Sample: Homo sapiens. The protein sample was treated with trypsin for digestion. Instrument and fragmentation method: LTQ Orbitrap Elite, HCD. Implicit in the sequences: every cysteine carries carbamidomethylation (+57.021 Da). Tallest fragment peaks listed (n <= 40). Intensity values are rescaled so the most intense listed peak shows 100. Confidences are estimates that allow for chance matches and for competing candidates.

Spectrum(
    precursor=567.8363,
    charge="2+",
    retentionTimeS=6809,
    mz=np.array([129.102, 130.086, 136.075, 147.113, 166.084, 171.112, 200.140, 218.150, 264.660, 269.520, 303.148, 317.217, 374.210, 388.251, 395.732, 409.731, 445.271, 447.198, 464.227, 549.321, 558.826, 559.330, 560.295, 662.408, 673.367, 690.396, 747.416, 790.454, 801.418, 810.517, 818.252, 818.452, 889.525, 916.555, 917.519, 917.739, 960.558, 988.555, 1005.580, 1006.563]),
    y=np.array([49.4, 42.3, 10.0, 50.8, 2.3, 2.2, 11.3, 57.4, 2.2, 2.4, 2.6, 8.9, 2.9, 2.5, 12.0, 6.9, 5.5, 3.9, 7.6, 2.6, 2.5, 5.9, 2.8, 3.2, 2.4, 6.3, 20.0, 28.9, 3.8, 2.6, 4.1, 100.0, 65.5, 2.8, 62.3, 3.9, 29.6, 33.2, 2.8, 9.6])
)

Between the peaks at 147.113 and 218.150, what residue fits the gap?
The difference is 71.037, which corresponds to alanine (A), residue mass 71.037.

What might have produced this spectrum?
SGYRILGAVAK - very strong

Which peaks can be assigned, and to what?
b8: 818.452
a9: 889.525
b9: 917.519
y2: 218.150
y1: 147.113
y1-H2O: 129.102
y1-NH3: 130.086
b10: 988.555
a10: 960.558
a8: 790.454
b7: 747.416
y2-H2O: 200.140
immonium Y: 136.075
y3: 317.217
b4: 464.227
b8 2+: 409.731
b6: 690.396
y5: 445.271
b4-NH3: 447.198
b8-NH3: 801.418
b7 2+: 374.210
y8-NH3: 810.517
p-H2O 2+: 558.826
y4: 388.251
b6-NH3: 673.367
int LG: 171.112

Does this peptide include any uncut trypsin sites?
1 in total, after R4.

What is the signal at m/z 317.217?
m/z: 317.217 | Ion: y3 | Description: the last 3 residues (VAK), charge 1+

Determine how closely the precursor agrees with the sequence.
Calculated m/z 567.8351 implies an error of +2.1 ppm.

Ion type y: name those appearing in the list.
y1, y2, y3, y4 and y5.